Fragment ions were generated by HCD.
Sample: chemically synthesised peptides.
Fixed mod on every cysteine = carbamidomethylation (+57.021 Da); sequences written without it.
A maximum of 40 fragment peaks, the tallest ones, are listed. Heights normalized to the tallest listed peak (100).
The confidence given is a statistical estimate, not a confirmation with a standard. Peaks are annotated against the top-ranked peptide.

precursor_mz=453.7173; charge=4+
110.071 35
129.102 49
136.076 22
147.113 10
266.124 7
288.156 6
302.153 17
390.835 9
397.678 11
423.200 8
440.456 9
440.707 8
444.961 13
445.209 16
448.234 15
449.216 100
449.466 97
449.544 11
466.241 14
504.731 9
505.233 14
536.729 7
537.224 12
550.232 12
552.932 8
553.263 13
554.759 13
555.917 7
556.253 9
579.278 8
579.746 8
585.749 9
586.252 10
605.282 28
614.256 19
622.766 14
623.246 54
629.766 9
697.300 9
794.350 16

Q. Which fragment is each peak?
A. 147.113 -> y1 +K, 550.232 -> y4 +ECN, 697.300 -> y5 +F, 794.350 -> y6 +P, 397.678 -> y6²⁺, 554.759 -> y9²⁺ +GEK, 605.282 -> y10²⁺ +T, 449.544 -> y11³⁺ +H, 266.124 -> b2 +HQ, 466.241 -> b4 +SI, 302.153 -> b5²⁺ +H, 555.917 -> b14³⁺, 129.102 -> y1-H2O, 448.234 -> b4-H2O, 449.216 -> precursor-H2O⁴⁺, 449.466 -> precursor-NH3⁴⁺, 110.071 -> H immonium, 556.253 -> b14³⁺ isotope

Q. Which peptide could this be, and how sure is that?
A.
* HQSIHTGEKPFECNK (confidence 0.99)

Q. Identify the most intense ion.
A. m/z 449.216 is labelled precursor-H2O⁴⁺, which refers to the whole peptide after loss of water.

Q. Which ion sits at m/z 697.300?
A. It is y5 at m/z 697.300: the last 5 residues (FECNK), charge 1+.